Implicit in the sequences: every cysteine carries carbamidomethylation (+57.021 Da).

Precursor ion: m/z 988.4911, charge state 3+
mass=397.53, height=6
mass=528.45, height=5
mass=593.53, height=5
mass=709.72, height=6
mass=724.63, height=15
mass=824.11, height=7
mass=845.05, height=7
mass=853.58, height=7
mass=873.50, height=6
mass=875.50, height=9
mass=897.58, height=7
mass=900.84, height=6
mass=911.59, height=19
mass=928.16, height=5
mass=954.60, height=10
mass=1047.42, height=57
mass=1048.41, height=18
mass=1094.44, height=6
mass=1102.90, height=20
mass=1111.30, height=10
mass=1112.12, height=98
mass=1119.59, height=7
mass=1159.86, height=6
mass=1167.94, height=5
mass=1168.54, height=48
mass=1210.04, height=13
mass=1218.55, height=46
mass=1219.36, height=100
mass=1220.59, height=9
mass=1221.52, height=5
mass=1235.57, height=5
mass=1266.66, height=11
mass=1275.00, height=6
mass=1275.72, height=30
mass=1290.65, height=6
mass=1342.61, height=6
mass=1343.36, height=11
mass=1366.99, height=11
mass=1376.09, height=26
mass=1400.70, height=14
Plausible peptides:
#1 DVSLLTIEEGIFEVKATAGDTHLGGEDF (90%)
Mods: none
Monoisotopic mass: 2962.4448 Da
Precursor error: +2.3 ppm
Share of listed intensity explained: 56%
Backbone bonds with an ion: 11 of 27
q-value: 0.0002
Residues whose order the peaks leave open: D1-L4, E8-I11, E13-V14, T17-A18, G19-D20, T21-F28
Fragment matches: y12 at 1219.36; y10 at 1047.42; y22^2+ at 1168.54; y23^2+ at 1218.55; y21-H2O^2+ or y21-NH3^2+ at 1102.90; y10 isotope at 1048.41; y14-H2O at 1400.70; y23-NH3^2+ or y23-H2O^2+ at 1210.04; y26-NH3^2+ at 1366.99; y21^2+ at 1111.30; y8 at 875.50; y17^2+ at 897.58; y16^2+ at 824.11; b8-H2O at 853.58; y24^2+ at 1275.00; y13 at 1290.65; y14^2+ at 709.72; b5 at 528.45

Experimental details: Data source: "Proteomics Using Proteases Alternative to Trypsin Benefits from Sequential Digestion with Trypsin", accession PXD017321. Biological source: Schizosaccharomyces pombe OY26. Recorded for this sample: strain: oy26; material: whole cell lysate; extract: in-gel digest with AspN. The peptides result from digestion with Asp-N. Setup: LTQ Orbitrap Elite, CID. MS2 resolution: low (0.5 m/z tolerance).